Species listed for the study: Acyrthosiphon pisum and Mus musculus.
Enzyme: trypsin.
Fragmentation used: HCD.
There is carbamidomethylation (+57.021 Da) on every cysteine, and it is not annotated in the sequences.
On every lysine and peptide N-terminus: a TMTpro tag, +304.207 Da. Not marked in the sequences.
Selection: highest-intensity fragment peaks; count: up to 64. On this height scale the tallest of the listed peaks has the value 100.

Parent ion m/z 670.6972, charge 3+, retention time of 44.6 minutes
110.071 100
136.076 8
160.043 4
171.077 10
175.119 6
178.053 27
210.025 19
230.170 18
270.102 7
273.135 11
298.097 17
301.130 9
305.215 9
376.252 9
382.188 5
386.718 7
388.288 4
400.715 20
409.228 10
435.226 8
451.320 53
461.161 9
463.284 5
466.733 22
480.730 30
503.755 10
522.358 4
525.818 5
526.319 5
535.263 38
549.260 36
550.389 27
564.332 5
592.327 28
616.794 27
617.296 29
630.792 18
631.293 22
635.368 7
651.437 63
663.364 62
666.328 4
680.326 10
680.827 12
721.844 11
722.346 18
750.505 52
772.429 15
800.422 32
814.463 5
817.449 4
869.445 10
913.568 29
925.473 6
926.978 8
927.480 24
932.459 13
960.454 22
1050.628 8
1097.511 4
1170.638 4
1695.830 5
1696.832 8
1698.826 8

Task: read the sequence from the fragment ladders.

In neutral form, the 3+ precursor at m/z 670.6972 has a mass of 2009.070 Da.

Reading the y ions from the C-terminus, with water plus a proton (19.018) as the start:
y1 451.320: +432.302 = K(+304.21)
y2 550.389: +99.069 = V
y3 651.437: +101.048 = T
y4 750.505: +99.068 = V
y5 913.568: +163.063 = Y
y6 1050.628: +137.060 = H
Last y ion to whole peptide (MH+): 959.45 = an unassigned stretch

Reading the b ions from the N-terminus, with a proton (1.007) as the start:
b1 376.252: +375.245 = A with the terminal +304.21
b2 463.284: +87.032 = S
b3 592.327: +129.043 = E
b4 663.364: +71.037 = A
b5 800.422: +137.058 = H
b6 960.454: +160.032 = C(+57.02)
b7 1097.511: +137.057 = H

ASEAHCHYVTVK, calculated mass 2009.065 Da, is the peptide that was matched.

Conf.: 0.99
Fragment annotation: 110.071 (imm. H) | 136.076 (imm. Y) | 270.102 (int. HC-CO) | 273.135 (int. HY-CO) | 298.097 (int. HC) | 301.130 (int. HY) | 305.215 (intact tag) | 376.252 (b1) | 400.715 (b5++) | 451.320 (y1) | 461.161 (int. CHY) | 463.284 (b2) | 480.730 (b6++) | 525.818 (y6++) | 526.319 (y6++ iso1) | 549.260 (b7++) | 550.389 (y2) | 564.332 (a3) | 592.327 (b3) | 630.792 (b8++) | 631.293 (b8++ iso1) | 635.368 (a4) | 651.437 (y3) | 663.364 (b4) | 680.326 (b9++) | 680.827 (b9++ iso1) | 721.844 (b10-H2O++) | 722.346 (b10-H2O++ iso1) | 750.505 (y4) | 772.429 (a5) | 800.422 (b5) | 913.568 (y5) | 932.459 (a6) | 960.454 (b6) | 1050.628 (y6) | 1097.511 (b7)